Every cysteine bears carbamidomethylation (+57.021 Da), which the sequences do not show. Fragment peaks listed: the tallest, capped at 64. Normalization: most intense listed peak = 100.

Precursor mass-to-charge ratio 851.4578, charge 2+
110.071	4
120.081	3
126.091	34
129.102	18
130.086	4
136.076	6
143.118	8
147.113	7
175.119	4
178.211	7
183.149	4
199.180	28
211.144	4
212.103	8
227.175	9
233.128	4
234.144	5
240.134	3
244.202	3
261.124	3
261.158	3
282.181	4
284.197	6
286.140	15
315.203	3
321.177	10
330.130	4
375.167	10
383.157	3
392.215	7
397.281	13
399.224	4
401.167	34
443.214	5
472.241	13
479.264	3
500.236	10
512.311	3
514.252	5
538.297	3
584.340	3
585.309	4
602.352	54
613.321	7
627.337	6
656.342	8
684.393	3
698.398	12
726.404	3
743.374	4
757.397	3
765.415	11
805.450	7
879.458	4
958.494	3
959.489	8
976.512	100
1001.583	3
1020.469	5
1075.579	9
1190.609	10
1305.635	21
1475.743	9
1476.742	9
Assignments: 147.11 y1 | 234.14 y2 | 321.18 y3 | 392.22 y4 | 602.35 y6 | 765.42 y7 | 879.46 y8 | 976.51 y9 | 1075.58 y10 | 538.30 y10++ | 1190.61 y11 | 1305.64 y12 | 397.28 b3 | 512.31 b4 | 627.34 b5 | 726.40 b6 | 129.10 y1-H2O | 130.09 y1-NH3 | 584.34 y6-H2O | 958.49 y9-H2O | 959.49 y9-NH3 | 805.45 b7-H2O | 183.15 int(PL-CO) | 211.14 int(PL) | 212.10 int(PN) | 233.13 int(YP-CO) | 261.12 int(YP) | 282.18 int(PLA) | 330.13 int(DDV) | 375.17 int(PNY) | 472.24 int(IKDD) | 585.31 int(PNYPL) | 656.34 int(PNYPLA) | 136.08 immonium Y
Candidate: (ac)-IIKDDVPNYPLASSK
Confidence in the match: fairly confident
Competing matches: IIK(ac)DDVPNYPLASSK [doubtful]
The fragments leave the site open.
Modifications: acetylation on the N-terminus
Elemental formula: C77H124N18O25
Calculated mass: 1700.8985 Da
Error: +1.5 ppm
Intensity explained: 60%
Backbone bonds with an ion: 11 of 14
Neutral mass: 1700.901 Da

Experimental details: The sample is from Borreliella burgdorferi.